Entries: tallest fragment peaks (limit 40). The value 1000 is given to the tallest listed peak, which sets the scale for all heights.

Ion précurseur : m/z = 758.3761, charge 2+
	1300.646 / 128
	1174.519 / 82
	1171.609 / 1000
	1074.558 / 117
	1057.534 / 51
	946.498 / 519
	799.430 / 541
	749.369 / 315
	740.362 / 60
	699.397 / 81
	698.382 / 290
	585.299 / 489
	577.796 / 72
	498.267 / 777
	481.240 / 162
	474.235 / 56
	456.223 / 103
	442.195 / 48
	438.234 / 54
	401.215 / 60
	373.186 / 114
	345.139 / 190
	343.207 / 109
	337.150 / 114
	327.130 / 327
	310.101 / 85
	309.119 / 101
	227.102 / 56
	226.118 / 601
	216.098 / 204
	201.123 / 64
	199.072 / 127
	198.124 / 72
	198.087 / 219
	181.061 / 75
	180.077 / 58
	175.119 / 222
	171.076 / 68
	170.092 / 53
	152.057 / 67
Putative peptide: QSEPQFTLSPPER - 99%
Modified residues: none | Calculated mass: 1514.7365 Da | Error: +0.7 ppm | Bonds covered: 10 of 12 | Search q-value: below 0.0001 | Observed mass: 1514.738 Da
Ion assignments:
1171.609  y10
498.267  y4
226.118  internal-PQ
799.430  y7
946.498  y8
585.299  y5
327.130  b3-H2O
749.369  parent-H2O^2
698.382  y6
175.119  y1
198.087  b2-H2O
216.098  b2
345.139  b3
481.240  y4-NH3
1300.646  y11
199.072  b2-NH3
1074.558  y9
373.186  internal-PQF
577.796  y10-NH3^2
198.124  internal-PQ-CO
201.123  internal-LS
401.215  y3
474.235  internal-PQFT
227.102  internal-EP
1057.534  y9-NH3
442.195  b4

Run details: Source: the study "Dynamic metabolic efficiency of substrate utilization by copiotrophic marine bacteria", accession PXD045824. Species in the dataset: Alteromonas macleodii and Ruegeria pomeroyi DSS-3. Recorded for this sample: strain: DSS-3; material: cells; medium: glucose + acetate. Protein digestion was performed with trypsin. Instrument: Orbitrap Fusion.